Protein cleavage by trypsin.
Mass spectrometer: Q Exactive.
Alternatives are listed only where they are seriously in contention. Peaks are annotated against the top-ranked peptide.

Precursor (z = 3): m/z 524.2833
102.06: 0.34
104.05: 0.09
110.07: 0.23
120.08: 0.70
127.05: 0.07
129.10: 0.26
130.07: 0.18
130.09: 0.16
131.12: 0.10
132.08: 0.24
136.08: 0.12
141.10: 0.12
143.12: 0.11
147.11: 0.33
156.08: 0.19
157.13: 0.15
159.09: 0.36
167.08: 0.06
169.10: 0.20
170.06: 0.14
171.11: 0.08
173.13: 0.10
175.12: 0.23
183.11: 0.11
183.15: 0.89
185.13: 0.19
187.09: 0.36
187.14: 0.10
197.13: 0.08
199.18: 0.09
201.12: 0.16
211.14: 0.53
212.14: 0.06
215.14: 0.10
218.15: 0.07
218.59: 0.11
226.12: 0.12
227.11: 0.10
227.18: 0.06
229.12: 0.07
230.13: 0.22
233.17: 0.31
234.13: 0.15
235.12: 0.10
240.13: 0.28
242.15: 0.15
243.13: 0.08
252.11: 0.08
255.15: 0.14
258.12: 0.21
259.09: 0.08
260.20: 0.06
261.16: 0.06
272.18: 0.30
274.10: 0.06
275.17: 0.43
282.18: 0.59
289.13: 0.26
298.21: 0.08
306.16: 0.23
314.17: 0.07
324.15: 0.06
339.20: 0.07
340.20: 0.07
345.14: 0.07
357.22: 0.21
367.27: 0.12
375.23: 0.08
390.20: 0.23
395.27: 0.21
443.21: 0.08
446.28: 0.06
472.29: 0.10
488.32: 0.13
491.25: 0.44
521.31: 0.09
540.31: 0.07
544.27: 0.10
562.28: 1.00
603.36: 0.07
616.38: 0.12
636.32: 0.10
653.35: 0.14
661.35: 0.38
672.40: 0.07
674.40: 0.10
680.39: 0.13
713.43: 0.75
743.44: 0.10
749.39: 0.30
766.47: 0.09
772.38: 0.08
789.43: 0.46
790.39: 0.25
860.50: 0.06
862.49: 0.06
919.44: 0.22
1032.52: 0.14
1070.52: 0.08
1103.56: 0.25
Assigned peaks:
y1 147.11
y2 218.15
y3 275.17
y4 390.20
y5 491.25
y6 562.28
y7 661.35
y8 790.39
y9 919.44
y10 1032.52
y11 1103.56
y1-H2O 129.10
y1-NH3 130.09
y2-NH3 201.12
y4-NH3²⁺ 187.09
y6-H2O 544.27
y8-H2O 772.38
b2-H2O 127.05
b3-H2O 240.13
b6-H2O 521.31
int. TDG 274.10
int. PIA 282.18
int. IAL 298.21
int. ALE 314.17
int. ATDG 345.14
int. LPIA 395.27
int. ALEE 443.21
int. PIALEE 653.35
immonium E 102.06
ID: GSLPIALEEVATDGAK, probability 0.99
PTMs: none | Calculated monoisotopic mass: 1569.8250 Da | Cleavages seen: 11 of 15 | Observed mass: 1569.828 Da | Stretches of unproven order: G1-I5